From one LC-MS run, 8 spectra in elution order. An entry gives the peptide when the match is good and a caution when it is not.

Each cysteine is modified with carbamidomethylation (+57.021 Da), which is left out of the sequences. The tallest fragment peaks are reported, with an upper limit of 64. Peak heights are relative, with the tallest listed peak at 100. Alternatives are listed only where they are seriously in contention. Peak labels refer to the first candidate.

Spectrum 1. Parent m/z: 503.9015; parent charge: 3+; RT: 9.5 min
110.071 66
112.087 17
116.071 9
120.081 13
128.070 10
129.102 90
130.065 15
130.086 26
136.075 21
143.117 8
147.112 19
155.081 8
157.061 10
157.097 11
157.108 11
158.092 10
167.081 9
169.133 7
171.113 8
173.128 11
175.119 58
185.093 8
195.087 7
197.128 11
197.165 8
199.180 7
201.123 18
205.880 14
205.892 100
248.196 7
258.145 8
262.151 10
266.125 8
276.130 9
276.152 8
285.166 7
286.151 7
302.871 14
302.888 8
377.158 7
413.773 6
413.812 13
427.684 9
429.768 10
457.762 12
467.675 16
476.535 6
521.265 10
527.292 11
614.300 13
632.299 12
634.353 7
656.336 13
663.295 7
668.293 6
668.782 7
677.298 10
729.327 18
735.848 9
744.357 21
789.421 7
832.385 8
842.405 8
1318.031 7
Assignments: {"y1 +R": 175.119, "y5": 632.299, "y7^2 +AE(+21.98)": 427.684, "y11^2": 677.298, "b2 +RQ": 285.166, "b4 +LE": 527.292, "b5 +E": 656.336, "b11^2": 668.293, "y1-H2O": 157.108, "y1-NH3": 158.092, "y2-NH3": 286.151, "y11-NH3^2": 668.782, "imm R-NH3": 112.087}
Best match: RQLEEAEEEAQR + a sodium ion in place of a proton (+21.982 Da) (site open) (fairly confident, 90%)
Source protein: Myosin-9 (Myh9, Q8VDD5) | Neutral mass: 1508.683 Da

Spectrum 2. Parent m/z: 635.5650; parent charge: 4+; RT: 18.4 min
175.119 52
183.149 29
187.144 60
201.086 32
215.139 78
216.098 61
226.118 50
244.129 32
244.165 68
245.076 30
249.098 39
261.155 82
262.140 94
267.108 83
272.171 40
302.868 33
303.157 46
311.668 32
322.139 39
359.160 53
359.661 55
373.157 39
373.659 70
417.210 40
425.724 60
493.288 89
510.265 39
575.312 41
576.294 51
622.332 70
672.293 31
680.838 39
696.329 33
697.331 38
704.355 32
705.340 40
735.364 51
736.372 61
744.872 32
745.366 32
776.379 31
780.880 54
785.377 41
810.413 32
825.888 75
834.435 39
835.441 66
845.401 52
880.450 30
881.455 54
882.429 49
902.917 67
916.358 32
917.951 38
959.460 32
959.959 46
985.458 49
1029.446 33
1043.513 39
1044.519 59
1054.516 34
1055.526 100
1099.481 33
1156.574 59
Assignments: {"y2 +NK": 261.155, "y5 +SQ(+0.98)V": 576.294, "y6 +E": 705.340, "y7 +A": 776.379, "y12^2": 680.838, "y13^2 +E": 745.366, "y14^2 +A": 780.880, "y15^2 +E": 845.401, "y16^2 +D": 902.917, "y17^2 +L": 959.460, "b4": 493.288, "b5 +E": 622.332, "b5^2": 311.668, "b7^2 +LD": 425.724, "b14^2": 825.888, "b15^2 +I": 882.429, "b16^2 +A": 917.951, "y2-NH3": 244.129, "b5-NH3^2": 303.157, "b7-NH3^2": 417.210, "y17^2+i": 959.959}
Best match: KVQHELDEAEERADIAESQ(+0.98)VNK (leaning, 70%); KVQHELDEAEERADIAESQVN(+0.98)K (doubtful, 25%)
Neutral mass: 2538.231 Da

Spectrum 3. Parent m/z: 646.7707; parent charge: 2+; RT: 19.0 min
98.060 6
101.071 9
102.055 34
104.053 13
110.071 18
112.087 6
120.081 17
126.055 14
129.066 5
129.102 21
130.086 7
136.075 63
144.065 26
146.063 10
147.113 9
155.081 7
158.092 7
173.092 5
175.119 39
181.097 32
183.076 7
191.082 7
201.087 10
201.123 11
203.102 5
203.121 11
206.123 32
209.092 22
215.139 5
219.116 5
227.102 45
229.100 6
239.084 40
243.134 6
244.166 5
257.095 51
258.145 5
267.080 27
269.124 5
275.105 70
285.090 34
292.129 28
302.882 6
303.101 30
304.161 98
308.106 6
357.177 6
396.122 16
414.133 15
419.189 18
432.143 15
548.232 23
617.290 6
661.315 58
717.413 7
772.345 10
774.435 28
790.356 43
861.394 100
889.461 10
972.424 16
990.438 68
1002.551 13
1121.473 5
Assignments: {"y1 +R": 175.119, "y2 +E": 304.161, "y3 +D": 419.189, "y4 +E": 548.232, "y5 +L": 661.315, "y6 +E": 790.356, "y7 +A": 861.394, "y8 +E": 990.438, "y9 +M": 1121.473, "b2 +(+42.01)-EM": 303.101, "b3 +E": 432.143, "y1-NH3": 158.092, "y6-H2O": 772.345, "y8-H2O": 972.424, "b2-H2O": 285.090, "b3-H2O": 414.133, "a1": 144.065, "a2": 275.105, "int. EA-CO": 173.092, "int. EA-H2O": 183.076, "int. EA": 201.087, "int. EL-CO": 215.139, "int. EL": 243.134, "imm E": 102.055, "imm M": 104.053, "imm R-NH3": 112.087}
Best match: (+42.01)-EMEAELEDER (leaning, 80%)
Neutral mass: 1291.527 Da

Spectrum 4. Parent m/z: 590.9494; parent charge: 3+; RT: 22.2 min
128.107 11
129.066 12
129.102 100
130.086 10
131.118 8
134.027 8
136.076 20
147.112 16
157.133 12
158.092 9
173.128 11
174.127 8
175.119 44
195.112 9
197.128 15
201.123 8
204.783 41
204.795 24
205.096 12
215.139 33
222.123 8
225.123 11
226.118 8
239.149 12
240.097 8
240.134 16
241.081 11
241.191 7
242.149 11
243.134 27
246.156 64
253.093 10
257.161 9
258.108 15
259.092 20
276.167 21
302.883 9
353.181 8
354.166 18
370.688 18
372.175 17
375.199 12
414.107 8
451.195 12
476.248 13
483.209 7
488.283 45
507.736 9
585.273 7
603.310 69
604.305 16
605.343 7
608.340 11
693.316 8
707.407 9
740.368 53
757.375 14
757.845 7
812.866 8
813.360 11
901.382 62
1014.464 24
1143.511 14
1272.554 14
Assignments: none made
Best match: unassigned
Neutral mass: 1769.826 Da

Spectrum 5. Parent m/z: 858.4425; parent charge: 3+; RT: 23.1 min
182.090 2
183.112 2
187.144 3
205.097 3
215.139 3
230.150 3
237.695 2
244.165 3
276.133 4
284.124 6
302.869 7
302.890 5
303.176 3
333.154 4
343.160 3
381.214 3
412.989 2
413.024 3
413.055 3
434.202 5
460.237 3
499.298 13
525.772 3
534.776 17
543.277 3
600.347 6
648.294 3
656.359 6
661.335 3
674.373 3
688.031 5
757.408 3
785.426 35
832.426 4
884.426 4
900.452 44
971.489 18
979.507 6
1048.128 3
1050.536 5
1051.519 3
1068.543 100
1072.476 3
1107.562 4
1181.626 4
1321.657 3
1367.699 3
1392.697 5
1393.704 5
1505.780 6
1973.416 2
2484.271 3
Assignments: {"y2 +QR": 303.176, "y4 +PV": 499.298, "y5 +T": 600.347, "y7 +GQ": 785.426, "y8 +N(+0.98)": 900.452, "y9 +A": 971.489, "y10 +P": 1068.543, "y10^2": 534.776, "y11 +I": 1181.626, "y13 +DA": 1367.699, "b2 +TK": 230.150, "b4 +TE": 460.237, "b6 +TI": 674.373, "b9 +TGF": 979.507, "b10 +Q": 1107.562, "b12 +VD": 1321.657, "b12^2": 661.335, "b13 +A": 1392.697, "b14 +I": 1505.780, "y10-H2O": 1050.536, "y10-NH3": 1051.519, "y10-H2O^2": 525.772, "b5-H2O": 543.277, "b6-H2O": 656.359, "b7-H2O": 757.408, "int. TI-CO": 187.144, "int. GF": 205.097, "int. TI": 215.139, "int. FQ": 276.133, "int. PAN(+0.98)": 284.124, "int. GFQ": 333.154, "int. QVD": 343.160, "int. TGFQ": 434.202, "b13+i": 1393.704}
Best match: TKTETITGFQVDAIPAN(+0.98)GQTPVQR (confident, 99%)
PTMs: deamidation on N17 | Precursor mass error: -3.0 ppm | Source protein: Fibronectin (Fn1, P11276) | Neutral mass: 2572.306 Da

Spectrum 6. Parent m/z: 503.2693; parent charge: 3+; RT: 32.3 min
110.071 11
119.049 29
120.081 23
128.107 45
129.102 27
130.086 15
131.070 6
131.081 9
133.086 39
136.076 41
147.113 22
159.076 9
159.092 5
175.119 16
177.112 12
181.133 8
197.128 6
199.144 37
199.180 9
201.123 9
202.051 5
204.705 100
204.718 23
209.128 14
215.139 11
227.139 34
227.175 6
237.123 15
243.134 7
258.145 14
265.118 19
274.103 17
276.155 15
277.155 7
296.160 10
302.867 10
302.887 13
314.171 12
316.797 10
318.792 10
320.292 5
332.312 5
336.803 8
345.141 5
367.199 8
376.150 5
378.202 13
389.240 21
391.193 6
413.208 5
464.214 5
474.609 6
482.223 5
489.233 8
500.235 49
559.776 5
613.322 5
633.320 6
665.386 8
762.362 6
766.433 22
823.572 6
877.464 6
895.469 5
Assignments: {"y1 +K": 147.113, "y2 +E": 276.155, "y3 +L": 389.240, "y5 +YL": 665.386, "y6 +T": 766.433, "y7 +E": 895.469, "b2 +(+42.01)-LA": 227.139, "b3 +S": 314.171, "b5 +AD": 500.235, "b6 +I": 613.322, "y1-H2O": 129.102, "y1-NH3": 130.086, "y2-H2O": 258.145, "y7-H2O": 877.464, "b2-H2O": 209.128, "b3-H2O": 296.160, "b4-H2O": 367.199, "b5-H2O": 482.223, "a1": 128.107, "a2": 199.144, "int. AS-CO": 131.081, "int. AS": 159.076, "int. LL-CO": 199.180, "int. IE-CO": 215.139, "int. LL": 227.175, "int. TY-CO": 237.123, "int. IE": 243.134, "int. TY": 265.118, "int. SAD": 274.103, "int. YL": 277.155, "int. ASAD": 345.141, "int. TYL": 378.202, "imm Y": 136.076}
Best match: (+42.01)-LASADIETYLLEK (fairly confident, 85%)
PTMs: acetylation on the N-terminus | Precursor mass error: +2.9 ppm | Neutral mass: 1506.786 Da

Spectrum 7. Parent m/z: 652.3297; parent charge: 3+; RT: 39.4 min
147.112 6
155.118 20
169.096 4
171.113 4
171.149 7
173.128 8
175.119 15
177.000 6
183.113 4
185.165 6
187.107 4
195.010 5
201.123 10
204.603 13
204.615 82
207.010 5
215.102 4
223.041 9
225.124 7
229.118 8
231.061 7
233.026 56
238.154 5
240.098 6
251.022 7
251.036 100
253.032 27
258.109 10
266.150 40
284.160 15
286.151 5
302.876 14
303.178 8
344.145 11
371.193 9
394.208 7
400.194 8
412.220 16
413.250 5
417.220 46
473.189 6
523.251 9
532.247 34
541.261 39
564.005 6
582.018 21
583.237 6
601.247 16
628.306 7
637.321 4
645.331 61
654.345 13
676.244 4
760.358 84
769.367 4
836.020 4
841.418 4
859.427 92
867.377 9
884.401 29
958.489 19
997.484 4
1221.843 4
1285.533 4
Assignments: {"y1 +R": 175.119, "y2 +Q": 303.178, "y3 +N": 417.220, "y4 +D": 532.247, "y5 +L": 645.331, "y6 +D": 760.358, "y7 +V": 859.427, "y8 +V": 958.489, "b2 +(+42.01)-LQ": 284.160, "b3 +Q": 412.220, "b4 +E": 541.261, "b5 +L": 654.345, "b6 +D": 769.367, "b7 +D": 884.401, "b8 +L": 997.484, "y2-NH3": 286.151, "y3-NH3": 400.194, "y5-NH3": 628.306, "y7-H2O": 841.418, "b2-H2O": 266.150, "b3-H2O": 394.208, "b4-H2O": 523.251, "b5-NH3": 637.321, "b7-NH3": 867.377, "int. VD-CO": 187.107, "int. LD-CO": 201.123, "int. VD": 215.102, "int. LD": 229.118, "int. DD": 231.061, "int. QE-H2O": 240.098, "int. QE": 258.109, "int. LDD": 344.145, "int. QEL": 371.193, "int. ELDD": 473.189}
Best match: (+42.01)-LQQELDDLVVDLDNQR (fairly confident, 85%)
PTMs: acetylation on the N-terminus | Precursor mass error: +1.5 ppm | Source protein: Myosin-11 (Myh11, O08638) | Neutral mass: 1953.967 Da

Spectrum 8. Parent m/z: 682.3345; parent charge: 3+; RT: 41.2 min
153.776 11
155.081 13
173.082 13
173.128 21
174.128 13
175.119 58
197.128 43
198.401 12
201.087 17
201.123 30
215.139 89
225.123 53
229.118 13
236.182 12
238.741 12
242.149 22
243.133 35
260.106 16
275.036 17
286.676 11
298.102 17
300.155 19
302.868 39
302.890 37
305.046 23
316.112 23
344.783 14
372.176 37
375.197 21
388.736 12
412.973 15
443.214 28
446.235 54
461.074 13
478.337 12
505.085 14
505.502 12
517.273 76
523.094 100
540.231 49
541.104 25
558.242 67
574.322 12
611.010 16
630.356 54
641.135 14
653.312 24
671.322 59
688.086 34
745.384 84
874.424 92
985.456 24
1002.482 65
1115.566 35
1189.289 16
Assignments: {"y1 +R": 175.119, "y3 +AE": 375.197, "y4 +A": 446.235, "y5 +A": 517.273, "y6 +L": 630.356, "y7 +D": 745.384, "y8 +E": 874.424, "y9 +Q": 1002.482, "y10 +L": 1115.566, "b2 +(+42.01)-SL": 243.133, "b3 +E": 372.176, "b4 +A": 443.214, "b5 +D": 558.242, "b6 +L": 671.322, "y9-NH3": 985.456, "b2-H2O": 225.123, "b5-H2O": 540.231, "b6-H2O": 653.312, "a2": 215.139, "int. EA": 201.087, "int. DL-CO": 201.123, "int. DL": 229.118, "int. QL": 242.149, "int. MQ": 260.106, "int. EAD-H2O": 298.102, "int. ADL": 300.155, "int. EAD": 316.112}
Best match: (+42.01)-SLEADLMQLQEDLAAAER (fairly confident, 90%)
PTMs: acetylation on the N-terminus | Precursor mass error: +1.7 ppm | Source protein: Myosin-11 (Myh11, O08638) | Neutral mass: 2043.982 Da

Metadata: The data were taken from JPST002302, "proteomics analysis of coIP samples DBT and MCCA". Organism(s): Mus musculus. Sample conditions: genotype: wild type; treatment: IgG control pull-down. The protease here was trypsin. Precursors were fragmented using HCD; instrument: Q Exactive.